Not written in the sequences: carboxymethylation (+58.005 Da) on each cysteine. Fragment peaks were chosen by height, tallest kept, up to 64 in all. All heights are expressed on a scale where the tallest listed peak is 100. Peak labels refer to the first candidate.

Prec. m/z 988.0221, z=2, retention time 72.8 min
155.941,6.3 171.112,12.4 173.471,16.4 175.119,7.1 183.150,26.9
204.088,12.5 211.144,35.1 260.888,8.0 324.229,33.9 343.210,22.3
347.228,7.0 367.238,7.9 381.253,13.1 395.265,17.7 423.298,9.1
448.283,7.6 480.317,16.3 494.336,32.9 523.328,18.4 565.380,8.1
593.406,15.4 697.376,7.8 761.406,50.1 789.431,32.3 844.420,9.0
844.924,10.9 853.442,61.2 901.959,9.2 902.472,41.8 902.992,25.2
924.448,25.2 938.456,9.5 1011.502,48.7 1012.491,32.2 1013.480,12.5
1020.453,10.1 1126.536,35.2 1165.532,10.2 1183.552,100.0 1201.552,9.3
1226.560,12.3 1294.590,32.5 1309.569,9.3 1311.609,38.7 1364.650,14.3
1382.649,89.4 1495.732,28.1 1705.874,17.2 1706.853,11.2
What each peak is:
m/z 347.23: y3
m/z 448.28: y4
m/z 761.41: y7
m/z 1011.50: y9
m/z 1126.54: y10
m/z 1183.55: y11
m/z 1311.61: y12
m/z 1382.65: y13
m/z 1495.73: y14
m/z 1705.87: y16
m/z 853.44: y16^2+
m/z 171.11: b2
m/z 367.24: b4
m/z 480.32: b5
m/z 593.41: b6
m/z 1165.53: y11-H2O
m/z 1294.59: y12-NH3
m/z 1364.65: y13-H2O
m/z 844.42: y16-H2O^2+
m/z 844.92: y16-NH3^2+
m/z 183.15: int. PL-CO
m/z 211.14: int. PL
m/z 324.23: int. PLI
m/z 381.25: int. AVPL
m/z 395.27: int. PLIA
m/z 423.30: int. VPLI
m/z 523.33: int. PLIAQ
Peptide: VAVPLIAQGN(deam)SYPSETTVK - confident, 98%
PTMs: deamidation on N10 | Chemical formula: C88H143N21O30 | Calculated mass: 1974.0310 Da | Intensity explained: 68% | Observed mass: 1974.030 Da

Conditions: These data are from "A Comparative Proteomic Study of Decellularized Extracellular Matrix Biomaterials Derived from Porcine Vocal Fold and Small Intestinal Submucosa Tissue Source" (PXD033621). The sample comes from Sus scrofa. Cleavage enzyme: trypsin. The data come from Orbitrap Fusion.